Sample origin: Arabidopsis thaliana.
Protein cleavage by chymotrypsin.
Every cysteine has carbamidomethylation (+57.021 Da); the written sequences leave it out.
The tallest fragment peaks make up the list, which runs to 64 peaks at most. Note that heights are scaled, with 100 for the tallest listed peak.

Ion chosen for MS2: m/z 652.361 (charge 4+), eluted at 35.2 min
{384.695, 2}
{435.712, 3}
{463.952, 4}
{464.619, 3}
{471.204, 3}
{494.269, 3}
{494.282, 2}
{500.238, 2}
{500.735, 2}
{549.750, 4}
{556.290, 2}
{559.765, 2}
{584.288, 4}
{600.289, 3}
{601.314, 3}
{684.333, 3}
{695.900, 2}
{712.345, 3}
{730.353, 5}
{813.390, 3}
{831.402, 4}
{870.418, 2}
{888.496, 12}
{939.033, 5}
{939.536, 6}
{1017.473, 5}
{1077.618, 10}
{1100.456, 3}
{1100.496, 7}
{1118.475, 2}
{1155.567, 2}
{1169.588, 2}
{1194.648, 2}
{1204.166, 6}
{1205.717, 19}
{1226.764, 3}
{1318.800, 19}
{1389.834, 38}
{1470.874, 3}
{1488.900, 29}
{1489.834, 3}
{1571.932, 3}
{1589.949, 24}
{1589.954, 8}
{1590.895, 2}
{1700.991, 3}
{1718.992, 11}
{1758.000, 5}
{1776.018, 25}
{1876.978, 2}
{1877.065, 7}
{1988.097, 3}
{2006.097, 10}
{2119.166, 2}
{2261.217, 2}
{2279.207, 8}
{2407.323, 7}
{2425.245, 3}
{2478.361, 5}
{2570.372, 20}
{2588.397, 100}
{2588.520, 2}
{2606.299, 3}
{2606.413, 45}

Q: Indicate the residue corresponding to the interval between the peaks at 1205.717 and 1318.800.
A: A difference of 113.083 is observed; it matches leucine or isoleucine (L/I), residue mass 113.084.

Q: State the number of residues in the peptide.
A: Peptide length = 22 residues.

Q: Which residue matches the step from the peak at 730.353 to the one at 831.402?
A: A difference of 101.049 is observed; it matches threonine (T), residue mass 101.048.

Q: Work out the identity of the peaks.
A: 494.282 (y3), 1077.618 (y8), 1205.717 (y9), 1318.800 (y10), 1389.834 (y11), 463.952 (y11 3+), 1488.900 (y12), 1589.949 (y13), 1718.992 (y14), 1776.018 (y15), 888.496 (y15 2+), 1877.065 (y16), 939.033 (y16 2+), 2006.097 (y17), 2119.166 (y18), 2279.207 (y19), 2407.323 (y20), 1204.166 (y20 2+), 2478.361 (y21), 601.314 (b5), 730.353 (b6), 831.402 (b7), 1017.473 (b9), 559.765 (b10 2+), 1470.874 (y12-H2O), 1571.932 (y13-H2O), 1700.991 (y14-H2O), 1758.000 (y15-H2O), 1988.097 (y17-H2O), 2261.217 (y19-H2O), 471.204 (b4-NH3), 584.288 (b5-NH3), 712.345 (b6-H2O), 813.390 (b7-H2O), 870.418 (b8-H2O), 435.712 (b8-H2O 2+), 500.238 (b9-H2O 2+), 1100.496 (b10-H2O), 600.289 (b11-H2O 2+), 2606.413 (p), 500.735 (b9-H2O 2+ iso1), 939.536 (y16 2+ iso1)

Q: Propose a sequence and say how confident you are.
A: QAKCLETGETVAIKKVLQDRRY
Chance of being right: 99%
Could also be: none in contention

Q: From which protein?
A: Shaggy-related protein kinase eta (ASK7, Q39011), residues 56 to 77; the same sequence is also encoded elsewhere (other genes: 7).

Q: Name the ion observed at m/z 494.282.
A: m/z 494.282 is identified as y3, representing the last 3 residues (RRY), charge 1+.